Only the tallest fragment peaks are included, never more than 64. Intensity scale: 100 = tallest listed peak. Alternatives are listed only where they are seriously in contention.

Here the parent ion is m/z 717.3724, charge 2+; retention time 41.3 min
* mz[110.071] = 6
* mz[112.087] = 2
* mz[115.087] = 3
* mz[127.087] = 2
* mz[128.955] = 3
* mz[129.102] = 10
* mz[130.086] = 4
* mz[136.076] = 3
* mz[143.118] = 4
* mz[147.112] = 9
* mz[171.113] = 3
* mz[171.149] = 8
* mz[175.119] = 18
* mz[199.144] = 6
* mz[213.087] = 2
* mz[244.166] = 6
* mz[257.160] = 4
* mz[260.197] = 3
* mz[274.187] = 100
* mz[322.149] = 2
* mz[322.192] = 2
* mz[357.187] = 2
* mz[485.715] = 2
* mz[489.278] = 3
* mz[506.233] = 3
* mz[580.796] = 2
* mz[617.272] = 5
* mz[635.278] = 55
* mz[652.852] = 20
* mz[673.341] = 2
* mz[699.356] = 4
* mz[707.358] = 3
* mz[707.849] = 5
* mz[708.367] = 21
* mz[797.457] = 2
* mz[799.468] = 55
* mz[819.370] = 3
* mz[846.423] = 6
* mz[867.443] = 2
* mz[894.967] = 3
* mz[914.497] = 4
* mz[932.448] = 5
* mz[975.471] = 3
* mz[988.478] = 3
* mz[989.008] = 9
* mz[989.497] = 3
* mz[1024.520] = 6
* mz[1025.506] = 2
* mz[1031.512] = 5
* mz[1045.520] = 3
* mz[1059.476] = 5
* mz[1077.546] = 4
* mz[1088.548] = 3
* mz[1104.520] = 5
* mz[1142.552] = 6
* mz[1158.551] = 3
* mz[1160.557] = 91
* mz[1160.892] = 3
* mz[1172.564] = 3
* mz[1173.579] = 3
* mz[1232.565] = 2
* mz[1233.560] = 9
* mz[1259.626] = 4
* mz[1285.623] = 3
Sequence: EARYDPSLLDVR
Reliability: 99%
Alternative assignments: none close
Modified residues: none; Molecular formula: C62H100N18O21; Precursor mass error: -0.6 ppm; Share of listed intensity explained: 70%; Stretches of unproven order: A2-R3, P6-S7
Interpreted peaks:
- 112.087: immonium R-NH3
- 136.076: immonium Y
- 175.119: y1
- 213.087: int DP
- 257.160: y2-NH3
- 274.187: y2
- 357.187: b3
- 506.233: int ARYD
- 617.272: b5-H2O
- 635.278: b5
- 652.852: y11 2+
- 708.367: parent-H2O 2+
- 799.468: y7
- 819.370: b7
- 914.497: y8
- 932.448: b8
- 1045.520: b9
- 1077.546: y9
- 1142.552: b10-H2O
- 1160.557: b10
- 1259.626: b11

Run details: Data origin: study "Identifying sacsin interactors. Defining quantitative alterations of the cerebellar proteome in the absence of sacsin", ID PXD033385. Organisms in this study: Homo sapiens and Mus musculus. Digest: trypsin. Fragmentation was carried out by HCD.